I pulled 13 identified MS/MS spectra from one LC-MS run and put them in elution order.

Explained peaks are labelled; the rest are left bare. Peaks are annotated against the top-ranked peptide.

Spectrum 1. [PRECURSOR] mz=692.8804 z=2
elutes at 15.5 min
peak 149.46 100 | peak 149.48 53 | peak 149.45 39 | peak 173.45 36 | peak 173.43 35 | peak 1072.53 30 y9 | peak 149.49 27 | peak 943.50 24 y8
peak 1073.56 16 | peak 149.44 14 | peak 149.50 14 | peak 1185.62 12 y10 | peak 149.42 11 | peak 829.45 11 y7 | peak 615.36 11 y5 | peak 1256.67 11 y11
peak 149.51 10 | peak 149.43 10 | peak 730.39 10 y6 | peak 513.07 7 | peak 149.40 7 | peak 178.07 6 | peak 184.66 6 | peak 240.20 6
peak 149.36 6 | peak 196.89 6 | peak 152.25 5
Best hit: KAIENVDNTKPR
Confidence: near certain
Theoretical neutral mass: 1383.7470 Da | Error: -0.6 ppm

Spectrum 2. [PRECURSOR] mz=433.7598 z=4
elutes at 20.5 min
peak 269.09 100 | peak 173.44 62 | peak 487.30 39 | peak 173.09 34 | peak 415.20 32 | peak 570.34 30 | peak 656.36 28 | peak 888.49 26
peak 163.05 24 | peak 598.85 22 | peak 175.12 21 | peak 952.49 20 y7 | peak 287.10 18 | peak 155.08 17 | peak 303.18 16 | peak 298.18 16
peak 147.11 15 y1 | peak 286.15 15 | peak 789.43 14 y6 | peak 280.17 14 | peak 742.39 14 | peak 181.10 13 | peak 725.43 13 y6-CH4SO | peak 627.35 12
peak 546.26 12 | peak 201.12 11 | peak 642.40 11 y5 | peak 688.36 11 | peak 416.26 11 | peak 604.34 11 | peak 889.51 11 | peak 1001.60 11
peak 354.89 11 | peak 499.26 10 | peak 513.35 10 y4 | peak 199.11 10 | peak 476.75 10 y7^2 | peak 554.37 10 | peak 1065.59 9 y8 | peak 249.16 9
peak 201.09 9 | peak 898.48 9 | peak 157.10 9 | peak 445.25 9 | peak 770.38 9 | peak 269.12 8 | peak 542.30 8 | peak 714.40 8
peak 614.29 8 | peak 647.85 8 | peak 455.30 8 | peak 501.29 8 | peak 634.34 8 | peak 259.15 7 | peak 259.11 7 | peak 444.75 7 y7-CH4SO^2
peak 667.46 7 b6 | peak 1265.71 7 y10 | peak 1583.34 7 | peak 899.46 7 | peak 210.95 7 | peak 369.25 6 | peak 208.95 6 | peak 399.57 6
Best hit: IKKPTVIYM[+15.9949]ERPLK
Confidence: very likely
Theoretical neutral mass: 1731.0117 Da | Error: -0.9 ppm

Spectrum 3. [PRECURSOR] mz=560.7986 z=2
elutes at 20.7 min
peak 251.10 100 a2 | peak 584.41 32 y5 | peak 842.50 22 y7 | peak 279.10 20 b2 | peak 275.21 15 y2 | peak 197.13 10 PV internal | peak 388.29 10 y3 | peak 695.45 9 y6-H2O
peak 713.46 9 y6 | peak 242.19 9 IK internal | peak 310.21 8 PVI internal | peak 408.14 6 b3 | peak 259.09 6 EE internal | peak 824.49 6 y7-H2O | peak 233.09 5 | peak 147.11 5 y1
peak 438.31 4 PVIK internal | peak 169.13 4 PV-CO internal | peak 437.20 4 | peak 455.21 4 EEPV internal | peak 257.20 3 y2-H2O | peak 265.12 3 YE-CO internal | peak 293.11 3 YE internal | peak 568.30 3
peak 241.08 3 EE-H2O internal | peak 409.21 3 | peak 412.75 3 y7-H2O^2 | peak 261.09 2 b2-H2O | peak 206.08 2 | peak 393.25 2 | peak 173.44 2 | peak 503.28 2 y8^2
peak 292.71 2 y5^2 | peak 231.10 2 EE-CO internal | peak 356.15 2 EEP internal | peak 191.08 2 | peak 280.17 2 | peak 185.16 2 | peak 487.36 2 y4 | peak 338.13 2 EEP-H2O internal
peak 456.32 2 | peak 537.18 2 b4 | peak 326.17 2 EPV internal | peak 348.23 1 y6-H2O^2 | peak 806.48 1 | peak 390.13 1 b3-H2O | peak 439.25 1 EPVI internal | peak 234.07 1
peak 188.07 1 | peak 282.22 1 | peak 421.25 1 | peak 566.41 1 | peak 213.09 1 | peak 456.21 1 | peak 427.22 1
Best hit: DYEEPVIKK
Confidence: near certain
Theoretical neutral mass: 1119.5812 Da | Error: +1.3 ppm

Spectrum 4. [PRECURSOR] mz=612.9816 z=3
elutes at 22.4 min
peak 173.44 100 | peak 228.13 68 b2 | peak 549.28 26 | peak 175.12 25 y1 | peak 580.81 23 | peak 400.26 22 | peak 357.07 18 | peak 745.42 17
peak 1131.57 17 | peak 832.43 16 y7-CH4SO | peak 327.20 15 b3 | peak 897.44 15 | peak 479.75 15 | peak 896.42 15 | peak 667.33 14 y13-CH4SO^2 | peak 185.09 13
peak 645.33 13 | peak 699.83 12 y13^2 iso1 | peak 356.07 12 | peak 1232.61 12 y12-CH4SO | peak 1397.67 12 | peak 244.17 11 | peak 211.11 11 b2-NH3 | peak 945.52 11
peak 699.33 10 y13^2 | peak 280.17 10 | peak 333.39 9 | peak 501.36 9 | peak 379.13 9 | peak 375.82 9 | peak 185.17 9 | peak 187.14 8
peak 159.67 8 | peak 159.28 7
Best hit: VQVITTGAGNPAKYM[+15.9949]DR
Confidence: very likely
Theoretical neutral mass: 1835.9200 Da | Error: +1.6 ppm

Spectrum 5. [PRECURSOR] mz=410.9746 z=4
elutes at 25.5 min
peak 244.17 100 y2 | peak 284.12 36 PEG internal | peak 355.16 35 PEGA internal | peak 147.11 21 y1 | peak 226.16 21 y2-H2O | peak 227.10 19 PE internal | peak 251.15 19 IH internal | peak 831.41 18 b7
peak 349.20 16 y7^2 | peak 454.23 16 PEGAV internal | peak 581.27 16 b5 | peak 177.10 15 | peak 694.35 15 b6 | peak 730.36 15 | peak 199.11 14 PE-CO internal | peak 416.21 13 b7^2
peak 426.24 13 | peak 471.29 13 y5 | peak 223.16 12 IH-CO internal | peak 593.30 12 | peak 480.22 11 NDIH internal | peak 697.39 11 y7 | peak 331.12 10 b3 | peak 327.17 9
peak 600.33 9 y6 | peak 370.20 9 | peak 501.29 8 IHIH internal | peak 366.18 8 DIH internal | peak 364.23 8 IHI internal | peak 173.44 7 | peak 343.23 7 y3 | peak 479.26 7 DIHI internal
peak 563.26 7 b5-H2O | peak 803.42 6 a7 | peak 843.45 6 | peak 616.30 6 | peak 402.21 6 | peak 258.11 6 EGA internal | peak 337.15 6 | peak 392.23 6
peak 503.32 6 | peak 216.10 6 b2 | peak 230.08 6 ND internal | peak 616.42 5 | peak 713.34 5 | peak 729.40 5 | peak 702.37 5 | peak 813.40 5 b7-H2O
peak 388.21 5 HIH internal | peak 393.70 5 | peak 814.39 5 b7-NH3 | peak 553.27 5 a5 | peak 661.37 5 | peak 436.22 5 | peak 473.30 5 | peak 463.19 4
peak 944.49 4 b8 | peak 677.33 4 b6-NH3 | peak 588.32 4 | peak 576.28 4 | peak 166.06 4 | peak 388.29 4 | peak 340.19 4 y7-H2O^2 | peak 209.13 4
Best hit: TNDIHIHIPEGAVPK
Confidence: near certain
Theoretical neutral mass: 1639.8682 Da | Error: +0.7 ppm

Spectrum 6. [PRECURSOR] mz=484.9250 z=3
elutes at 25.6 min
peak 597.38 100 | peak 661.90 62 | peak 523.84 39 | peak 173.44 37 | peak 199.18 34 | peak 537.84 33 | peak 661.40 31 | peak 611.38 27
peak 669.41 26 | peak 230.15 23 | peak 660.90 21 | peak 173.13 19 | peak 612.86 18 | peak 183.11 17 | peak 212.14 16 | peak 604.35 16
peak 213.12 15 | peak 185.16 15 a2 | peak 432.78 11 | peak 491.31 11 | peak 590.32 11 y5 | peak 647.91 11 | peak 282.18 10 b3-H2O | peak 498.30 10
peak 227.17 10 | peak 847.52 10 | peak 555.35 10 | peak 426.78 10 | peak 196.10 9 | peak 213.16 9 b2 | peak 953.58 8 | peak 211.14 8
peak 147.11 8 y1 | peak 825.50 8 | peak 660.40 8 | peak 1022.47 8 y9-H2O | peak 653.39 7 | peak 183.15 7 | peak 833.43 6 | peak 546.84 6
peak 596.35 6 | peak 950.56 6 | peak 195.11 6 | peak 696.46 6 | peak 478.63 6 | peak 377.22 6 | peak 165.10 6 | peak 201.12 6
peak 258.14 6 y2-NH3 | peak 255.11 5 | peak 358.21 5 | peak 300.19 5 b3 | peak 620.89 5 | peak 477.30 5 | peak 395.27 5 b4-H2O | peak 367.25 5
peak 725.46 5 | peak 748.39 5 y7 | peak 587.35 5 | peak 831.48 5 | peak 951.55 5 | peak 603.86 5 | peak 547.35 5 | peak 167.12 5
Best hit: IVSIYEGTSEVQK
Confidence: very likely
Theoretical neutral mass: 1451.7508 Da | Error: +1.6 ppm

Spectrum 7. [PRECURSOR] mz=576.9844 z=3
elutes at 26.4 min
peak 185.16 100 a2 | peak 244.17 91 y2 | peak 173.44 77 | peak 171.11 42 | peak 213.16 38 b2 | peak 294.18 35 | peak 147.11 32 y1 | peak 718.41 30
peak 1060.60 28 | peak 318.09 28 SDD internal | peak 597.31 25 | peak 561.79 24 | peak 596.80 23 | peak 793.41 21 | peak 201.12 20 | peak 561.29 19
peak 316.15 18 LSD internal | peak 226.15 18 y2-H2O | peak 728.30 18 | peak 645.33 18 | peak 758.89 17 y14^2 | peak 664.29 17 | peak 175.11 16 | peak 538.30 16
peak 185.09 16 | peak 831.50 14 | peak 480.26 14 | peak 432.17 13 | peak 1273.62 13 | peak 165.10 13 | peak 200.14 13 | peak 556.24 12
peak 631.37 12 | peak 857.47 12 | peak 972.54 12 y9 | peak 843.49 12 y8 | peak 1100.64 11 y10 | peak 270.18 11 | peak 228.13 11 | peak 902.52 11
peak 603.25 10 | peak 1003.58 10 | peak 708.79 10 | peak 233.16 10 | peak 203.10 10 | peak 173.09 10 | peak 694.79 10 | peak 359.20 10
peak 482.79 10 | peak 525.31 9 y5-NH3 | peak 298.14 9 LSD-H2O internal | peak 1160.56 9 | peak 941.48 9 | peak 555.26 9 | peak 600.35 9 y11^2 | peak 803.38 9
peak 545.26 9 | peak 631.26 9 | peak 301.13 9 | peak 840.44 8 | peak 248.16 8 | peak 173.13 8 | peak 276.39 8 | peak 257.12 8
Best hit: VLSDDVKESTLANIPK
Confidence: very likely
Theoretical neutral mass: 1727.9305 Da | Error: +0.5 ppm

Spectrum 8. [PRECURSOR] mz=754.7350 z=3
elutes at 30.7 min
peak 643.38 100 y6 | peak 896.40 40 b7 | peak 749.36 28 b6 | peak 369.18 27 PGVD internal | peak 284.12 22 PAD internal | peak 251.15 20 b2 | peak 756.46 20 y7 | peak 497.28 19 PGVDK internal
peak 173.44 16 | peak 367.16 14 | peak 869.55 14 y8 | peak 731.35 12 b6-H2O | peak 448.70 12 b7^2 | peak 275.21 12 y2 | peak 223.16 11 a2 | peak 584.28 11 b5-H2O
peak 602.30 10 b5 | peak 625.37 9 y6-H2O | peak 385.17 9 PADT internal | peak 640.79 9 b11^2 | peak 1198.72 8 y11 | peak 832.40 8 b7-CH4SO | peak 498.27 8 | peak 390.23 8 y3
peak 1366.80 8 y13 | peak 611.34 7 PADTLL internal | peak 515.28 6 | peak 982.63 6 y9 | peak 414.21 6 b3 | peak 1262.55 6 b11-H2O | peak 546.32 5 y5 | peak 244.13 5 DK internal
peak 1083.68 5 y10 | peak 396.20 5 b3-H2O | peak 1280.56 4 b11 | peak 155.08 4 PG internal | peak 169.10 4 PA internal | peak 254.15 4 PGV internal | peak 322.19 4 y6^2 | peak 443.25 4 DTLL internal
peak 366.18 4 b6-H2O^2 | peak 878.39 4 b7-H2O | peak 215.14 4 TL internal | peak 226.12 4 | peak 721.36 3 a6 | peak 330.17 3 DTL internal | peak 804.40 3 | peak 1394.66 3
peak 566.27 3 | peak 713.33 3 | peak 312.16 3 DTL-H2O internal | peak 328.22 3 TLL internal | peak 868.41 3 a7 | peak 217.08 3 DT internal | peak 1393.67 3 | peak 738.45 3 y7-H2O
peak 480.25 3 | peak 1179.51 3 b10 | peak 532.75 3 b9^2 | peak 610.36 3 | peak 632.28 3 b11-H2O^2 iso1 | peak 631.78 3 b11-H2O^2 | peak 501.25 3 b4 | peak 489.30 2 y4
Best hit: HLYSTFM[+15.9949]PADTLLIPGVDKK
Confidence: near certain
Theoretical neutral mass: 2261.1766 Da | Error: +2.9 ppm

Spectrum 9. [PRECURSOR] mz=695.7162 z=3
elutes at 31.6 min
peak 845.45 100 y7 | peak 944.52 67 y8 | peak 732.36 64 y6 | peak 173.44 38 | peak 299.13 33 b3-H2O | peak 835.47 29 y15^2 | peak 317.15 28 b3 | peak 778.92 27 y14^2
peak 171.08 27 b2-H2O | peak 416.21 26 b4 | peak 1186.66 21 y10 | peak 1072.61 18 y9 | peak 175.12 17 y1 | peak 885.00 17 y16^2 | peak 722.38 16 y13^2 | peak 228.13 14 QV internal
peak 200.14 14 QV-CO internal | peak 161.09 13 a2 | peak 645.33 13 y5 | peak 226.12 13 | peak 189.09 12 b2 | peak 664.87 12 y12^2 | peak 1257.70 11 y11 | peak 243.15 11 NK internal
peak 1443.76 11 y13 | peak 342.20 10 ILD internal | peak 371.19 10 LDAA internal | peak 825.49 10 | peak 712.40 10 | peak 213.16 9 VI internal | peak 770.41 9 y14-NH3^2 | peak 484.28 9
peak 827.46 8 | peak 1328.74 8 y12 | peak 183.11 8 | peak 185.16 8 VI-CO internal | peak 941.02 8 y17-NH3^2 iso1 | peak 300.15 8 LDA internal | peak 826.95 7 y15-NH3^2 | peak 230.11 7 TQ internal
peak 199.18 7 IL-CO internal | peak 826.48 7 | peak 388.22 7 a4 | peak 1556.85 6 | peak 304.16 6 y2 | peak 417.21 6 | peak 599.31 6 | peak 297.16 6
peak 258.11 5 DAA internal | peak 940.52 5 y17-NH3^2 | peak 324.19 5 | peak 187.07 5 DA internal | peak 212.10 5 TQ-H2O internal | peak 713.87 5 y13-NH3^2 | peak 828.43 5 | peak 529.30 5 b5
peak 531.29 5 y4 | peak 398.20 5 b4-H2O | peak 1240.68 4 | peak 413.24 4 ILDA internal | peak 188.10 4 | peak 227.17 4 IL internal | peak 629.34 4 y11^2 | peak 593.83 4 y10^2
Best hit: STQVILDAANKVISNNIER
Confidence: near certain
Theoretical neutral mass: 2084.1226 Da | Error: +2.0 ppm

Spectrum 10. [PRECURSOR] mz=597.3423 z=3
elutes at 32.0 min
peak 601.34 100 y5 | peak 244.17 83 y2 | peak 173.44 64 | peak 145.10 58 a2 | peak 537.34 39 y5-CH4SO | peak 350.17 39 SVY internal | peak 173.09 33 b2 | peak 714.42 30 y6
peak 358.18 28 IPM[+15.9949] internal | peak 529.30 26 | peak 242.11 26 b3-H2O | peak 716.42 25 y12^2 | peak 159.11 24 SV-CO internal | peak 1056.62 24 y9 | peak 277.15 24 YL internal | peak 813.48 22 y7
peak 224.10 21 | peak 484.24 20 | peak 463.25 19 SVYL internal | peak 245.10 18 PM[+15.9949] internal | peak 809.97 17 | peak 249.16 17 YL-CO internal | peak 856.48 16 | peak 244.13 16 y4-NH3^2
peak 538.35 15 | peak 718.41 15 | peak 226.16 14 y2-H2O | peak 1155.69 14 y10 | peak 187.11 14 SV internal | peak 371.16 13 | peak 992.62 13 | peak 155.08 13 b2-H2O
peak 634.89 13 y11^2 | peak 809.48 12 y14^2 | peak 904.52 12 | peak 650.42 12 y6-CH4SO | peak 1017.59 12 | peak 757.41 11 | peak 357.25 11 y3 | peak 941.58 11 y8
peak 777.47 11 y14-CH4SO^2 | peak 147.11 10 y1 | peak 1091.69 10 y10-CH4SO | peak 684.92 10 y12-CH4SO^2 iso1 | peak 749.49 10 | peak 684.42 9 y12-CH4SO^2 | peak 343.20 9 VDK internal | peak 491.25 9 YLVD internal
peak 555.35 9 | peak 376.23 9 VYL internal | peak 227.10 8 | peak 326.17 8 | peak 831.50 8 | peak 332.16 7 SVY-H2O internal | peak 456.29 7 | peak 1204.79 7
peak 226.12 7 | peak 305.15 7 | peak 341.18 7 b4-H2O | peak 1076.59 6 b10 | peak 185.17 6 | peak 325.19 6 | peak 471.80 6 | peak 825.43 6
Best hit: ATSVYLVDKVIPM[+15.9949]LPK
Confidence: near certain
Theoretical neutral mass: 1789.0059 Da | Error: -0.5 ppm

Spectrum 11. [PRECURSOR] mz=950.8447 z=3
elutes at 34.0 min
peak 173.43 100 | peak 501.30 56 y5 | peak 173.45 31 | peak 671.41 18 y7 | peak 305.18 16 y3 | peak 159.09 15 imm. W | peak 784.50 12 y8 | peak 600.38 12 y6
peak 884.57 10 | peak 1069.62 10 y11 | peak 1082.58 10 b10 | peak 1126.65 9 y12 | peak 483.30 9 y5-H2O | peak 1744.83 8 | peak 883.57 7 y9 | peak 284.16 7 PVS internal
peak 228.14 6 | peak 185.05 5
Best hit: VKQELADQGLLVEDWGGEVIAVPVSAK
Confidence: very likely
Theoretical neutral mass: 2849.5175 Da | Error: -1.8 ppm

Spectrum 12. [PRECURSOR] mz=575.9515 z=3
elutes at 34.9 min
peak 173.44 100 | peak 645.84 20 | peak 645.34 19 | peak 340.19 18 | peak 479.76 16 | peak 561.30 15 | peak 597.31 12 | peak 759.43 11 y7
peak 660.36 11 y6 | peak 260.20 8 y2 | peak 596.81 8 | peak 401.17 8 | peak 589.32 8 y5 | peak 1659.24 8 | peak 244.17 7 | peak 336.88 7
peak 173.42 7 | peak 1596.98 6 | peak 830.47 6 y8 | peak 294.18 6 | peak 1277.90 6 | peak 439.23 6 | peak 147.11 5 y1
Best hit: NTSM[+15.9949]LDAFAVADDVLK
Confidence: very likely
Theoretical neutral mass: 1724.8291 Da | Error: +2.1 ppm

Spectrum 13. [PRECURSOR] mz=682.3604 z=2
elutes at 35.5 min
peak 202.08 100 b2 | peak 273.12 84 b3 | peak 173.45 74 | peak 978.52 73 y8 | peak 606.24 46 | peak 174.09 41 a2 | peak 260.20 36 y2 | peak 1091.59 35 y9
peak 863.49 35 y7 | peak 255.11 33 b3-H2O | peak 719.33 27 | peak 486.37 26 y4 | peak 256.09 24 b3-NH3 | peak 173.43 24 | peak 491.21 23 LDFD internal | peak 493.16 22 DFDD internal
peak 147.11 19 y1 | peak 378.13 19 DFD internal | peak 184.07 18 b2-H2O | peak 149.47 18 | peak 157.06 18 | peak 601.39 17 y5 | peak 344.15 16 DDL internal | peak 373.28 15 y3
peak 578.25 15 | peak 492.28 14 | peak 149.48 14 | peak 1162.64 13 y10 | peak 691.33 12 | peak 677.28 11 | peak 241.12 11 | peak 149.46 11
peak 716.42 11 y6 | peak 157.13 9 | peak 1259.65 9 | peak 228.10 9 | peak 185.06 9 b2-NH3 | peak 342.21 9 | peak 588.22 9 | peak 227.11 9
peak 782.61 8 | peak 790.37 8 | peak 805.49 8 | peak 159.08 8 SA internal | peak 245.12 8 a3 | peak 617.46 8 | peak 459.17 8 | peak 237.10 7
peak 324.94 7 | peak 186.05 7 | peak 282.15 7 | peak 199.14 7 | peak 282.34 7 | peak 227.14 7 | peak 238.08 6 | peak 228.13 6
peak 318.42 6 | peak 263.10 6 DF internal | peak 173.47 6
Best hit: NSALDFDDLILK
Confidence: near certain
Theoretical neutral mass: 1362.7031 Da | Error: +2.3 ppm

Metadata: organism=Clostridioides difficile 630. Bait RNAs coupled to adaptor-biotin streptavidin Dynabeads M-270; lysate applied, washed, eluted with LDS sample buffer; LC-MS/MS on Orbitrap Fusion. Sample conditions: strain: 630; material: cell lysate; extract: RNA-bait pull-down eluate (streptavidin beads). Proteolysis was carried out with trypsin. Spectra were recorded on Orbitrap Fusion using HCD fragmentation.